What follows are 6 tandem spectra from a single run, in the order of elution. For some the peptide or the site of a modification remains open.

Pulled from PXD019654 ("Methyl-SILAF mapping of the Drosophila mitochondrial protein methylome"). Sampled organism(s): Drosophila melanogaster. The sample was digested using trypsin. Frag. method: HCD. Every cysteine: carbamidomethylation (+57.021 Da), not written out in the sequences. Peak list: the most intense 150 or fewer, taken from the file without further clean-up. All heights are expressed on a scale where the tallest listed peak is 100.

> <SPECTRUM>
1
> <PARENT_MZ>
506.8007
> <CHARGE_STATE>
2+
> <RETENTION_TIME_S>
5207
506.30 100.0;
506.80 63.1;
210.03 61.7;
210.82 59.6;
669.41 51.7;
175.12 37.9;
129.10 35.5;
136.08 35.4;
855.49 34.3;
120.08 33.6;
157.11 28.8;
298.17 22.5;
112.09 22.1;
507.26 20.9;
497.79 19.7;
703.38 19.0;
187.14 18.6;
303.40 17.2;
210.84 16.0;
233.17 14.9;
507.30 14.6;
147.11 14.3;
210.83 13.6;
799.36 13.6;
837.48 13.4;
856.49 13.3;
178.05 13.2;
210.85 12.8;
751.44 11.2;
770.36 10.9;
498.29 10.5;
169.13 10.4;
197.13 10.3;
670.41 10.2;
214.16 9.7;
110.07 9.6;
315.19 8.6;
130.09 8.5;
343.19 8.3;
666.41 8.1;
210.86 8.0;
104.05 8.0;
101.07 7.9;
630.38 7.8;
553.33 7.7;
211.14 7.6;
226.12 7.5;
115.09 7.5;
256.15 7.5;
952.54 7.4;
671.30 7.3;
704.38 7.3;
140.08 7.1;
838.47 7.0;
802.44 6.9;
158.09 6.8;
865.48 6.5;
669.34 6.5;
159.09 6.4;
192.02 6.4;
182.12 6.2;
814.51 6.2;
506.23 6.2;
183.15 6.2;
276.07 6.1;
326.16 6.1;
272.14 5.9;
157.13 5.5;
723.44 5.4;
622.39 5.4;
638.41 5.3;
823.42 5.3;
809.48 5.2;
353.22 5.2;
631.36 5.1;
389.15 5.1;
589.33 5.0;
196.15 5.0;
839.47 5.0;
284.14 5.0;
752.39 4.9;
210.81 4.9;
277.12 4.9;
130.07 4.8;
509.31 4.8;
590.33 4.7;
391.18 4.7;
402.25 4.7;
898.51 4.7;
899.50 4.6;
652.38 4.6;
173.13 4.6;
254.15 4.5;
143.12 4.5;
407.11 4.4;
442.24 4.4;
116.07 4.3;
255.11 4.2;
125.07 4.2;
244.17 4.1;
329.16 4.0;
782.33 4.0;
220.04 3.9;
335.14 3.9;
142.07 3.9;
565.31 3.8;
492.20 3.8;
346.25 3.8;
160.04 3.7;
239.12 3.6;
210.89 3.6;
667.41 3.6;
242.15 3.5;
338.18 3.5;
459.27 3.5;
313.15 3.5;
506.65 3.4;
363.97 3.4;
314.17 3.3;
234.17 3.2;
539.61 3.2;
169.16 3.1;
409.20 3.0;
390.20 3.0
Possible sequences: unknown

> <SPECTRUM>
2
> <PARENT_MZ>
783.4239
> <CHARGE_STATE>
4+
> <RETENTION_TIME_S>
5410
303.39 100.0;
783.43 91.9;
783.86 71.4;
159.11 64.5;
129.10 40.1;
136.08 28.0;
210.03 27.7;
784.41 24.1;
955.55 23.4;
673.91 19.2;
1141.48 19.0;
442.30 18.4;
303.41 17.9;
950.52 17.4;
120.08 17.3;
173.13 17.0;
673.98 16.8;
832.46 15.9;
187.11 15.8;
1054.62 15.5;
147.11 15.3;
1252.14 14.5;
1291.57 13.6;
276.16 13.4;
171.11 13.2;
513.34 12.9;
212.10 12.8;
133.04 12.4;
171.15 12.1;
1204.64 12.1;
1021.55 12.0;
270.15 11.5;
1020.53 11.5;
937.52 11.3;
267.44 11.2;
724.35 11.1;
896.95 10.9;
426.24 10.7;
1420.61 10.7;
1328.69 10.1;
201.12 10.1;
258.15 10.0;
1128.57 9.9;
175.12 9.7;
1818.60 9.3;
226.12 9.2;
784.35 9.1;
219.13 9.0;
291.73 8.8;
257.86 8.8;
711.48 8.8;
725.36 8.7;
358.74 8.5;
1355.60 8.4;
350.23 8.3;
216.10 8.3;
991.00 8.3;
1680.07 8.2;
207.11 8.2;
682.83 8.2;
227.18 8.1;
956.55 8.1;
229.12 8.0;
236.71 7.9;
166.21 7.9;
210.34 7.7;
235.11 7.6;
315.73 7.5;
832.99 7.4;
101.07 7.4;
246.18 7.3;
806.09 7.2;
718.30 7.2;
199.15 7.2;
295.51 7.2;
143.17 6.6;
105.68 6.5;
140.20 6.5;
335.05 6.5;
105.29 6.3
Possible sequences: no confident match

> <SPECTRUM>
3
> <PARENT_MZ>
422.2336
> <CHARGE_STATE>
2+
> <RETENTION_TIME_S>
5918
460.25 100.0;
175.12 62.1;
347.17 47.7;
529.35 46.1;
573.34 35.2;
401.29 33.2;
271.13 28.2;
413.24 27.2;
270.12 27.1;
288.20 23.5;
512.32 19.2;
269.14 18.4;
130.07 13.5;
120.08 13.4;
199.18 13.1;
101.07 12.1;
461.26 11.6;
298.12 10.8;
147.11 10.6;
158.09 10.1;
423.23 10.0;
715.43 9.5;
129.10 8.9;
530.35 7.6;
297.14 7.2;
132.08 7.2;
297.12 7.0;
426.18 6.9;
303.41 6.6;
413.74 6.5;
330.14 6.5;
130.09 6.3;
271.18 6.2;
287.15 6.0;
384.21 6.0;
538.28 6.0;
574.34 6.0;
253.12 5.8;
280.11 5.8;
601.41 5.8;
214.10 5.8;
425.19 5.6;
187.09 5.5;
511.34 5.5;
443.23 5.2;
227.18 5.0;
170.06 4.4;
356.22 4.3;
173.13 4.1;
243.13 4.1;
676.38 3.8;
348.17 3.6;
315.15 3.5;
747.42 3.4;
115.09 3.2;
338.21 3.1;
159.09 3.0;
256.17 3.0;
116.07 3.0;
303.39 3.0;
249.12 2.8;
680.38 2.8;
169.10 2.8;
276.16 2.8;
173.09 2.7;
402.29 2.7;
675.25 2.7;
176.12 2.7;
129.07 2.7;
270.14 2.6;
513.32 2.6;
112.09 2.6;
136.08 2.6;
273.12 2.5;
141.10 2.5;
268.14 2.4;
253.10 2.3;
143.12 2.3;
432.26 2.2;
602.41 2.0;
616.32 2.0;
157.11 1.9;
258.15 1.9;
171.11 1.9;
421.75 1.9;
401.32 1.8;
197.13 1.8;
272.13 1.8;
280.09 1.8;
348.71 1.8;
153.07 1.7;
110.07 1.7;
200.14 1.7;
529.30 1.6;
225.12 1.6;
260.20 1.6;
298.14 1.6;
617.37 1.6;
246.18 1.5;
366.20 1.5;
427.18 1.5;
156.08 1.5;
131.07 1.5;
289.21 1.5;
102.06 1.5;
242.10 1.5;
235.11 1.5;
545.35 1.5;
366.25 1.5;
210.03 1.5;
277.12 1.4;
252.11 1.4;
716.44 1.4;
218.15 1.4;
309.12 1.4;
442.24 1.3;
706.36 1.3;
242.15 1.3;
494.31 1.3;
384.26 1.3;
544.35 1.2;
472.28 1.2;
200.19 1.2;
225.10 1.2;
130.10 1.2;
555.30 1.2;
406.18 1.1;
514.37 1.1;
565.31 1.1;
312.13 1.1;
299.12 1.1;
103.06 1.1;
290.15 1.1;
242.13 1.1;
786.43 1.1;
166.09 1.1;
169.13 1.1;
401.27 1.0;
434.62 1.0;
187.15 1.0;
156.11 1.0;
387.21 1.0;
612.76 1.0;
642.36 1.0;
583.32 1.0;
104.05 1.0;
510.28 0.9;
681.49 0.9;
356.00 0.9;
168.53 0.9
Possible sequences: no reliable match

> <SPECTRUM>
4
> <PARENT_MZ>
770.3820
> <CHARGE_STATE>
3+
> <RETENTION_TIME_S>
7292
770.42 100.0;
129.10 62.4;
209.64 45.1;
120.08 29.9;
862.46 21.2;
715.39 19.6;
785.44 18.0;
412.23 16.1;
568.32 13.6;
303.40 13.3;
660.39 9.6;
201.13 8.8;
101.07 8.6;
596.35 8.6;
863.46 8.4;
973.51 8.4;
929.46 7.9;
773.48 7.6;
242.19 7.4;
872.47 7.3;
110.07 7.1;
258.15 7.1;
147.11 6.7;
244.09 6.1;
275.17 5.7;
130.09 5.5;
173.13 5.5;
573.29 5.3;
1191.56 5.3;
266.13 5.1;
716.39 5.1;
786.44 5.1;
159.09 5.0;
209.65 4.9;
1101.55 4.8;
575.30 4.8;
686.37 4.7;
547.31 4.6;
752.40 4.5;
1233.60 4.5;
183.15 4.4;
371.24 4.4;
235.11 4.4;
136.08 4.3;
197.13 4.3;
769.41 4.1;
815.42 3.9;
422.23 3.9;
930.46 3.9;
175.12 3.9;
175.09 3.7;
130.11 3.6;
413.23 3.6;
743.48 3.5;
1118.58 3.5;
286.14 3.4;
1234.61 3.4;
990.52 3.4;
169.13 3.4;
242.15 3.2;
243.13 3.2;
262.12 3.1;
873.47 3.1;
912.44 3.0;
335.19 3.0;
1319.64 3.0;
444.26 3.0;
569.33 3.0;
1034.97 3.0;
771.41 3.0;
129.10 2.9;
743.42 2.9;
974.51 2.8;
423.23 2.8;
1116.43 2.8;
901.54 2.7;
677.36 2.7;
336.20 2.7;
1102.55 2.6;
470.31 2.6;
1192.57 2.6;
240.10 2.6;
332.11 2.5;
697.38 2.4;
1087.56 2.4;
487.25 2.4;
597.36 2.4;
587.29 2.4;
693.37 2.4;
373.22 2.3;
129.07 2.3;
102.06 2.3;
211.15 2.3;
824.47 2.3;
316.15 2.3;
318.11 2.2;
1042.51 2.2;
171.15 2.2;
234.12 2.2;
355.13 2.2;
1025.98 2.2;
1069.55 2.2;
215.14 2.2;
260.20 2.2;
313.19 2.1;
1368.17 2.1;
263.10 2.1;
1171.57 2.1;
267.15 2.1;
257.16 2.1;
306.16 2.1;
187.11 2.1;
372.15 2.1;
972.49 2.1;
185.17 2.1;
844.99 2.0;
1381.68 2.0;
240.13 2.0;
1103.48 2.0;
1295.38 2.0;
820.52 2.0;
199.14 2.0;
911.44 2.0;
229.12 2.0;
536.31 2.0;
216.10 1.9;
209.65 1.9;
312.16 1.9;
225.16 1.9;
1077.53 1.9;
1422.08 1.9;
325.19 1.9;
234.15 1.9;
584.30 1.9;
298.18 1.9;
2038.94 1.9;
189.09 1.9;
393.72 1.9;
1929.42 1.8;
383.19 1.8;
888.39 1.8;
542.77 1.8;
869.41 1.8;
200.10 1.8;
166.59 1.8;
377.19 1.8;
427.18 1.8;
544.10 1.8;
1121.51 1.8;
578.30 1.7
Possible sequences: no confident match
Part of the spectrum fits: LSGSQDLLDHKEQSSVSETDKGISSTDVQLLSEALK (5+, m/z 769.80): 147.11 -> y1+; 201.13 -> b2+; 258.15 -> b3+; 260.20 -> y2+; 547.31 -> y5+; 660.39 -> y6+; 773.48 -> y7+; 901.54 -> y8+; 929.46 -> b9+

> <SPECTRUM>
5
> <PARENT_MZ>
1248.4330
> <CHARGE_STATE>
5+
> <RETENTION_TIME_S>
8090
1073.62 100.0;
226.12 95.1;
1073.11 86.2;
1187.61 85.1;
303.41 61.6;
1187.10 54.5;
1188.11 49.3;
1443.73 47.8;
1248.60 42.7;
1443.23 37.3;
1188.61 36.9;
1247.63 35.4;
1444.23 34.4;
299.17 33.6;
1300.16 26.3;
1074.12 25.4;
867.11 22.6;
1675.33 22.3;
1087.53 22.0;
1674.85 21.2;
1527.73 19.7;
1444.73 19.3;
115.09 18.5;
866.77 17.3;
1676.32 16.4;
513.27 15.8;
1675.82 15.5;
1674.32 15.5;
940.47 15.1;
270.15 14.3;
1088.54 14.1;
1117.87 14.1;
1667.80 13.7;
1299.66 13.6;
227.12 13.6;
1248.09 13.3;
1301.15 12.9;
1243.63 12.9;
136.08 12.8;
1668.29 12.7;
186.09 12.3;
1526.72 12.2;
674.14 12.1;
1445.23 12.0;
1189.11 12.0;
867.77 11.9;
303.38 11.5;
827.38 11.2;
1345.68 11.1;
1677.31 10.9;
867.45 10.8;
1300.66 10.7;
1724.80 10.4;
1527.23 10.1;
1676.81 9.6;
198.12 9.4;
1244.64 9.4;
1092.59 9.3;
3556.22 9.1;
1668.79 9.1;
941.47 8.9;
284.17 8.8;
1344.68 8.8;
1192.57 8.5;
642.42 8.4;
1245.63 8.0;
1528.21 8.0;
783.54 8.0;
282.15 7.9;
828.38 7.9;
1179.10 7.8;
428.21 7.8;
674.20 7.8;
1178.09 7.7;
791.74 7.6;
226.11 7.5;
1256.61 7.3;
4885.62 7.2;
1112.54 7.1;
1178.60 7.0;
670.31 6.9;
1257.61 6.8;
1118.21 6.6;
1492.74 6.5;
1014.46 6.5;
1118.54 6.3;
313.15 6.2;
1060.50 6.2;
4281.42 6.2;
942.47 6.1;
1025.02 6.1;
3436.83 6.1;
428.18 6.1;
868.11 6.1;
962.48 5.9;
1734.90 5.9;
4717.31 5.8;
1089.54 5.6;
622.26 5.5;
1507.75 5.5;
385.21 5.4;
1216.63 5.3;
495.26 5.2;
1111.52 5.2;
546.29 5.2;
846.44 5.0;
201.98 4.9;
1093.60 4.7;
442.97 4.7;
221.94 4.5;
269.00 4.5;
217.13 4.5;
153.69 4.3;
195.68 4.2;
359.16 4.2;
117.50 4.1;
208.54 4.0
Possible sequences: not identified

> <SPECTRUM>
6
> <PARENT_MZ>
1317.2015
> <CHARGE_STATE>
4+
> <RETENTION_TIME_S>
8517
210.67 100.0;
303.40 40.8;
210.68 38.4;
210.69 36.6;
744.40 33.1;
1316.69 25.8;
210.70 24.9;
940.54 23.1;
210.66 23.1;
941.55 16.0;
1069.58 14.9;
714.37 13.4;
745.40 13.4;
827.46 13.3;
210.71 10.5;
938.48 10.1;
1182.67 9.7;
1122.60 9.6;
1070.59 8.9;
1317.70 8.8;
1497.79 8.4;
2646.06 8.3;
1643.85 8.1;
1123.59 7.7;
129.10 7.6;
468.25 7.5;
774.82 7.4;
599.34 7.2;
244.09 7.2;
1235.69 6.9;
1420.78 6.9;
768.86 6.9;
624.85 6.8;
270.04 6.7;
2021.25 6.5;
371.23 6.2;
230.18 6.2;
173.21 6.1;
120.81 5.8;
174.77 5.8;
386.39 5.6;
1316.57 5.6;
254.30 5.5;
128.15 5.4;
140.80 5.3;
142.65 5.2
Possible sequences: no confident match